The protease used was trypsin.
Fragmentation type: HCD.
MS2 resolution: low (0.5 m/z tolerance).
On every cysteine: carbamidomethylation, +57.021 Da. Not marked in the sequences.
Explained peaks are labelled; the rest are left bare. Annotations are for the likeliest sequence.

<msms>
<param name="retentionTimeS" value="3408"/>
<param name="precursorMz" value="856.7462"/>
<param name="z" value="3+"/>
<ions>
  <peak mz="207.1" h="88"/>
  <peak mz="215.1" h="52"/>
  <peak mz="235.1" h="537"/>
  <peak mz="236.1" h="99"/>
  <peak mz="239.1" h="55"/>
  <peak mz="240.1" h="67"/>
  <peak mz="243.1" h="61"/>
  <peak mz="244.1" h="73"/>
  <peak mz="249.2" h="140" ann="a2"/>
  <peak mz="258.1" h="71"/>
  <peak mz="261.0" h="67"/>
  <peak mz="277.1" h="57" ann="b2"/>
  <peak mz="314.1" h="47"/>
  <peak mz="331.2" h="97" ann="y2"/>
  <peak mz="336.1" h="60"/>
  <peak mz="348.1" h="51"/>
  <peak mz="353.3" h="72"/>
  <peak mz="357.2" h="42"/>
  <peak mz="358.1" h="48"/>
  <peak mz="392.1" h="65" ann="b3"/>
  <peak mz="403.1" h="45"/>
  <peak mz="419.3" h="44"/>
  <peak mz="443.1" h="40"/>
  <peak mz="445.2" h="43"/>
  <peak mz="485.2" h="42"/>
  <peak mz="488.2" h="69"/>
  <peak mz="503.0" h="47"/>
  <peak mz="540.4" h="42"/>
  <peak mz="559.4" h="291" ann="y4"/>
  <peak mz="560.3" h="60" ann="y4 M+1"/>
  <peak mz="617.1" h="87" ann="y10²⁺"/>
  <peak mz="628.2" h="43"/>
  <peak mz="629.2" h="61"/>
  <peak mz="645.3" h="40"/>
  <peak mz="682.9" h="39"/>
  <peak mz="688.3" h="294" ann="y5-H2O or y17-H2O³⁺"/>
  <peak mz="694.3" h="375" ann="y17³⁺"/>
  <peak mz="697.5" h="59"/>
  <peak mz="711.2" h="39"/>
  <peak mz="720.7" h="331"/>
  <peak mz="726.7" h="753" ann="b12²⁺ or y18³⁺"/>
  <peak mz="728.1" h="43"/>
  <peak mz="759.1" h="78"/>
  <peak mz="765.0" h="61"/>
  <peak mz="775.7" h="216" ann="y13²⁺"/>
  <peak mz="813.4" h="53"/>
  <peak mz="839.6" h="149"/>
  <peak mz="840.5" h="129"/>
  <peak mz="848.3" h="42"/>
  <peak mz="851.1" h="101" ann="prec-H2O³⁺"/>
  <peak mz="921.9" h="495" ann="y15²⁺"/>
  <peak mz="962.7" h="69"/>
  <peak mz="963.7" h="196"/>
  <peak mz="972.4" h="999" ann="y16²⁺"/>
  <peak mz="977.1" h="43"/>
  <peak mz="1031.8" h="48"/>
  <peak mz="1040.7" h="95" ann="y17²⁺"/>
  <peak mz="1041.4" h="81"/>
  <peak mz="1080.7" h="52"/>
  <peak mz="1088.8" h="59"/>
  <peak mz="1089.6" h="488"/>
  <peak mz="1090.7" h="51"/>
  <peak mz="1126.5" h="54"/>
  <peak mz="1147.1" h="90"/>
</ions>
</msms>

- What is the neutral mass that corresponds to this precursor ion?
  That works out to 2567.217 Da: (m/z − 1.00728) × 3.

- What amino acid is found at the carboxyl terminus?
  Arginine, i.e. R.

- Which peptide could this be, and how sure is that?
  IYDPHTYEGMEDLVQAFVERR (confidence 0.99)

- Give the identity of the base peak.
  Ion y16²⁺ is the peak at m/z 972.4: the last 16 residues (TYEGMEDLVQAFVERR), charge 2+.

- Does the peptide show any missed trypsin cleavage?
  1 missed, following R20.

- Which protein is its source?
  Phosphate acetyltransferase (pta, P39646), residues 69 to 89.